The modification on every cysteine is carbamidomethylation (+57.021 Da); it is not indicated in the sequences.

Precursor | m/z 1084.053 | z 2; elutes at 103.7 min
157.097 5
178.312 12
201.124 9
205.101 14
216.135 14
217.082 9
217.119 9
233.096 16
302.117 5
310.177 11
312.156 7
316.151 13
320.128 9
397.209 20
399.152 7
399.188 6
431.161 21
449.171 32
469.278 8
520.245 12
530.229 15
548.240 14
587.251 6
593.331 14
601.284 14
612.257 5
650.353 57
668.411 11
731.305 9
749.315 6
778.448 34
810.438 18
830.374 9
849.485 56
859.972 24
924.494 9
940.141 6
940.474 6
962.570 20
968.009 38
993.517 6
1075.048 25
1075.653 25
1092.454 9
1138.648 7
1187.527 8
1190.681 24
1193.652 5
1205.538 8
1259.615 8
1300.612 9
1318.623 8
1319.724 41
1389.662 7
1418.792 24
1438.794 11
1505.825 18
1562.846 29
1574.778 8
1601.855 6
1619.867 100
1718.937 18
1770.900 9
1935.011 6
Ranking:
1) TMSEVGGSVEDLIAKGPVSKY	confident, 99%
PTMs: none | Monoisotopic mass: 2166.0878 Da | Backbone bonds with an ion: 18 of 20 | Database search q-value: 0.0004 | Observed mass: 2166.091 Da | Order not shown by the fragments: T1-M2, P17-V18
Peaks accounted for:
157.097 5 int VG
178.312 12 ?
201.124 9 ?
205.101 14 a_2
216.135 14 int SK
217.082 9 int SE
217.119 9 ?
233.096 16 b_2
302.117 5 b_3-H2O
310.177 11 y_2
312.156 7 ?
316.151 13 int SEV
320.128 9 b_3
397.209 20 y_3
399.152 7 ?
399.188 6 ?
431.161 21 b_4-H2O
449.171 32 b_4
469.278 8 ?
520.245 12 a_5
530.229 15 b_5-H2O
548.240 14 b_5
587.251 6 b_6-H2O
593.331 14 y_5
601.284 14 ?
612.257 5 ?
650.353 57 y_6
668.411 11 ?
731.305 9 b_8-H2O
749.315 6 b_8
778.448 34 y_7
810.438 18 y_16 2+
830.374 9 b_9-H2O
849.485 56 y_8
859.972 24 y_17 2+
924.494 9 y_18 2+
940.141 6 ?
940.474 6 ?
962.570 20 y_9
968.009 38 y_19 2+
993.517 6 b_20 2+
1075.048 25 p-H2O 2+
1075.653 25 y_10
1092.454 9 b_11
1138.648 7 ?
1187.527 8 b_12-H2O
1190.681 24 y_11
1193.652 5 ?
1205.538 8 b_12
1259.615 8 ?
1300.612 9 b_13-H2O
1318.623 8 b_13
1319.724 41 y_12
1389.662 7 b_14
1418.792 24 y_13
1438.794 11 ?
1505.825 18 y_14
1562.846 29 y_15
1574.778 8 b_16
1601.855 6 y_16-H2O
1619.867 100 y_16
1718.937 18 y_17
1770.900 9 b_18
1935.011 6 y_19

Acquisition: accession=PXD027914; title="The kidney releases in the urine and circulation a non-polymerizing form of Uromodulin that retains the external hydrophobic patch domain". Organism(s): Homo sapiens. Conditions of this sample: method: Orbitrap Fusion Lumos, chymotrypsin digest, EThcD. Enzyme used for proteolysis: chymotrypsin. Fragmentation used: HCD.